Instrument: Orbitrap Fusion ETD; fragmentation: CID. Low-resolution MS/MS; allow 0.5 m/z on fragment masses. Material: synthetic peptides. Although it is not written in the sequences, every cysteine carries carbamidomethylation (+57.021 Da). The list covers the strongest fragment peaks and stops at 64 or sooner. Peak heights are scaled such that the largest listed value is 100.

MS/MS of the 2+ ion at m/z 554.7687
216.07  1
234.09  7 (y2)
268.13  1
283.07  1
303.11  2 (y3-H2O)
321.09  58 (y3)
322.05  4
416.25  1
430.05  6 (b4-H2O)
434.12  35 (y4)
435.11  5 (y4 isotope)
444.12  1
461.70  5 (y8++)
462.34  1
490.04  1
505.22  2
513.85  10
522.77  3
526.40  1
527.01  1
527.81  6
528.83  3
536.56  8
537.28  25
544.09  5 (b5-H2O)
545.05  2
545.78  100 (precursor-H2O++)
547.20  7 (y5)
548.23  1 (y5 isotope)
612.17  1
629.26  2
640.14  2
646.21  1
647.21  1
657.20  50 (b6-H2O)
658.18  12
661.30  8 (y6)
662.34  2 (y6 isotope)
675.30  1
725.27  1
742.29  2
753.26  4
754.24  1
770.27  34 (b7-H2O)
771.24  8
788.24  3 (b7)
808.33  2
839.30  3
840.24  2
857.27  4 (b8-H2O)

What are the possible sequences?
- EGNM[Oxidation]NIISSK, probability 99%

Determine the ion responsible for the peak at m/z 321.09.
That peak, m/z 321.09, is y3: the last 3 residues (SSK), charge 1+.